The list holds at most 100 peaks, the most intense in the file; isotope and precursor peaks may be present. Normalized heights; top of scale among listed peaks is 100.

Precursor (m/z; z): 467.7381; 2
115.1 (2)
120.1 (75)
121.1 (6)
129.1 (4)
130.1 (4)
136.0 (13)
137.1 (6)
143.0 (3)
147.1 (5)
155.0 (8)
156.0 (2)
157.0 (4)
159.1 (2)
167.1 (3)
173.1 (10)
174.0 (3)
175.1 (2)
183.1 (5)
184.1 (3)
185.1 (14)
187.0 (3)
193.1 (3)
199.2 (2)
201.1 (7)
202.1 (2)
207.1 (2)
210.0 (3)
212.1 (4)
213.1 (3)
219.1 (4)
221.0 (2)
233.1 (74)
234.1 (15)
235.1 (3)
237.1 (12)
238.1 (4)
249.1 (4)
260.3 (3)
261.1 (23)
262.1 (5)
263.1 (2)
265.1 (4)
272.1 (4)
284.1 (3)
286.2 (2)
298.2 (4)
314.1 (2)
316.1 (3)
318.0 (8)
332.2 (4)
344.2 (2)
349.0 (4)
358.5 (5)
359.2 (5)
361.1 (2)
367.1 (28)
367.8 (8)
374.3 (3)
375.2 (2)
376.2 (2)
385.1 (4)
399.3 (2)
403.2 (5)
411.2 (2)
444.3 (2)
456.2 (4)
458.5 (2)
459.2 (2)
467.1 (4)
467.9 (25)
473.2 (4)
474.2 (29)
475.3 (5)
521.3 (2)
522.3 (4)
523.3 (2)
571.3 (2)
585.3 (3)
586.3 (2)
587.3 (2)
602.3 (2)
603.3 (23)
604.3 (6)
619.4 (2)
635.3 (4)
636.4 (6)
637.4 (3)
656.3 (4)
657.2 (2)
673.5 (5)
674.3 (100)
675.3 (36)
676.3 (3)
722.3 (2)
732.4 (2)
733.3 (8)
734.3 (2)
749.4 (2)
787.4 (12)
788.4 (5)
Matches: {"[Acetyl]-MSLSAAANK": "almost certain, 99%"}
Molecular formula: C38H67N11O14S | Precursor mass error: +2.9 ppm | Intensity explained: 40% | Cleavages seen: 5 of 8 | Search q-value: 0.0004 | Measured neutral mass: 933.462 Da
Identified fragments: 129.1 is y1-H2O, 147.1 is y1, 233.1 is a2, 261.1 is y2 or b2, 332.2 is y3, 403.2 is y4, 474.2 is y5, 475.3 is y5 isotope, 603.3 is b6, 604.3 is b6 isotope, 674.3 is y7, 675.3 is y7 isotope

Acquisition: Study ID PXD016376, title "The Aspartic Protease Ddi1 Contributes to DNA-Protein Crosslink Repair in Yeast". The analysed material came from Saccharomyces cerevisiae. Conditions of this sample: material: chromatin fraction. Peptides were produced with trypsin as the protease. Spectra were recorded on Orbitrap Fusion using HCD fragmentation. MS2 resolution: low (0.5 m/z tolerance).